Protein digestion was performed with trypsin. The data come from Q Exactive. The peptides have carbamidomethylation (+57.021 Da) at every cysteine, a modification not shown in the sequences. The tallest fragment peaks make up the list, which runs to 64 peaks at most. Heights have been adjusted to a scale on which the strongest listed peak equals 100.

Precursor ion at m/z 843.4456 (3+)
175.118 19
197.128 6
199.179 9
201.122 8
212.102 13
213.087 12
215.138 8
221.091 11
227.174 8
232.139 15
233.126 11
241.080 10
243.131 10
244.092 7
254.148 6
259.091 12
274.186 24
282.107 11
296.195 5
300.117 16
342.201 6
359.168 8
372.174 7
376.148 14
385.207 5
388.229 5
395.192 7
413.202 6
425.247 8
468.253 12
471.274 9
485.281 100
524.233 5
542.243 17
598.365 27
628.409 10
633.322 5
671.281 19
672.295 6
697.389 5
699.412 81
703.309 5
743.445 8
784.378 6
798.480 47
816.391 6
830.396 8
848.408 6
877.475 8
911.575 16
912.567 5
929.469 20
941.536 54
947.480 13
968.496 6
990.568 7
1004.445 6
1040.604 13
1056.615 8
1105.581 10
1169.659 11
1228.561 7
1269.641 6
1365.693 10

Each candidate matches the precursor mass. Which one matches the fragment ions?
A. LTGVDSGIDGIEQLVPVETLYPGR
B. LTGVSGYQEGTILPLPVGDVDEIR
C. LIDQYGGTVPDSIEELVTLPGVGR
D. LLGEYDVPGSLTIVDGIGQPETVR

LIDQYGGTVPDSIEELVTLPGVGR (C).

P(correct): 0.99
Fragment matches: y(5) = 485.28 | y(7) = 699.41 | y(8) = 798.48 | y(6) = 598.37 | b(9)-H2O = 929.47 | y(1) = 175.12 | PDSIEE internal = 671.28 | PDSIE internal = 542.24 | PDS internal = 300.12 | y(2) = 232.14 | y(10) = 1040.60 | b(9) = 947.48 | y(5)-NH3 = 468.25 | PD internal = 213.09 | EE internal = 259.09 | YG internal = 221.09 | PDS-H2O internal = 282.11 | EE-H2O internal = 241.08 | IE internal = 243.13 | a(2) = 199.18 | b(8)-H2O = 830.40 | TL internal = 215.14 | b(2) = 227.17 | TV internal = 201.12 | DQ internal = 244.09 | IEE internal = 372.17 | TVPD internal = 413.20 | PGV internal = 254.15 | VP internal = 197.13 | b(8) = 848.41 | b(3) = 342.20 | y(4) = 388.23 | b(5) = 633.32